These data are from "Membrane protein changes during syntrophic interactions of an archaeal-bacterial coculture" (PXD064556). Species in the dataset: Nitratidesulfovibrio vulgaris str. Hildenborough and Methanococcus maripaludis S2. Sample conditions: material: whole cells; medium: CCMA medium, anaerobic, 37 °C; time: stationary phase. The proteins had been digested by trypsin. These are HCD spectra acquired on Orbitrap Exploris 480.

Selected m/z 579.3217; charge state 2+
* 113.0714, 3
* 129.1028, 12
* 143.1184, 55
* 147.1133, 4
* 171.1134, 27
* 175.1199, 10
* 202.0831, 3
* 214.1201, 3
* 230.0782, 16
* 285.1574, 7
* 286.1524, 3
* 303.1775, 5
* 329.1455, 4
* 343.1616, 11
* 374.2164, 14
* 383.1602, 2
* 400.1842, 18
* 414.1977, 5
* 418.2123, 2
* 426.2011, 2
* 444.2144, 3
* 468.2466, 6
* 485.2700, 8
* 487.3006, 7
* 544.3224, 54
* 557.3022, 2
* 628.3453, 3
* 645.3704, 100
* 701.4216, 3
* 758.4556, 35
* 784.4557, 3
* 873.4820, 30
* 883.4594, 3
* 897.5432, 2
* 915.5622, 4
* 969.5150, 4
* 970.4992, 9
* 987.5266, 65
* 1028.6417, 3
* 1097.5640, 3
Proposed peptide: AVNDLTGLAQR
Confidence in the match: firm, 99%
Mods: none; Theoretical neutral mass: 1156.6200 Da; Matched intensity: 88%; Bonds covered: 9 of 10; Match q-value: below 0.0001; Protein match: Methyl-accepting chemotaxis protein (DVU_0935, Q72DJ4); Precursor neutral mass: 1156.629 Da; Order not shown by the fragments: A1-V2
Ion assignments: a2 (143.1184), b2 (171.1134), y1 (175.1199), internal-ND-CO (202.0831), internal-VN (214.1201), internal-ND (230.0782), b3 (285.1574), y2-NH3 (286.1524), y2 (303.1775), internal-VND (329.1455), internal-NDL (343.1616), y3 (374.2164), b4-NH3 (383.1602), b4 (400.1842), y4 (487.3006), y5 (544.3224), y6-NH3 (628.3453), y6 (645.3704), y7 (758.4556), y8 (873.4820), y9-H2O (969.5150), y9-NH3 (970.4992), y9 (987.5266)